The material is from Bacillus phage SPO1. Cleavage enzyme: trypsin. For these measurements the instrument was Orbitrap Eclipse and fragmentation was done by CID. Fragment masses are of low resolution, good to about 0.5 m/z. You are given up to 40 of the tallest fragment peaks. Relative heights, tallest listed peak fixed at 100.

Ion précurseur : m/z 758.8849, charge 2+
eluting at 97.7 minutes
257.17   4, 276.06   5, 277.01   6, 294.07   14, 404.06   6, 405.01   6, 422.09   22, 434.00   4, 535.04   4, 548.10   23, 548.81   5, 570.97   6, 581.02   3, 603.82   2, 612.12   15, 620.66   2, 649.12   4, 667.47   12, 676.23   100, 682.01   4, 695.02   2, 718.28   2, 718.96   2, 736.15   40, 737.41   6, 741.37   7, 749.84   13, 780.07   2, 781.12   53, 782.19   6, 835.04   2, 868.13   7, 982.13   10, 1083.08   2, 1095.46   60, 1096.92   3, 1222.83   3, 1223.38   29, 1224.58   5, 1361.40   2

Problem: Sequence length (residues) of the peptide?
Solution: Length: 10 residues.

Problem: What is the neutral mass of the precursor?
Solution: Mass (neutral) 1515.755 Da, computed as (m/z − 1.00728) × 2.

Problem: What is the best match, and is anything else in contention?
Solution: (tmtpro)-EM(ox)TVSNIQQF (confidence 99%)

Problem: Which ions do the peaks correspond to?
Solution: 276.06 is y2-H2O; 277.01 is y2-NH3; 294.07 is y2; 404.06 is y3-H2O; 422.09 is y3; 434.00 is b1; 535.04 is y4; 581.02 is b2; 649.12 is y5; 682.01 is b3; 718.28 is y6-H2O; 736.15 is y6; 749.84 is precursor-H2O^2; 781.12 is b4; 782.19 is b4 iso1; 835.04 is y7; 868.13 is b5; 982.13 is b6; 1095.46 is b7; 1223.38 is b8

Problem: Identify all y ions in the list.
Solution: y2, y3, y4, y5, y6 and y7.

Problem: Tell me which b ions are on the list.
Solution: b1, b2, b3, b4, b5, b6, b7 and b8.

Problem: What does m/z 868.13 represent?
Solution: At m/z 868.13 the ion is b5, which denotes the first 5 residues (EMTVS), charge 1+.

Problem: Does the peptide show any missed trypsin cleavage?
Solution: Zero.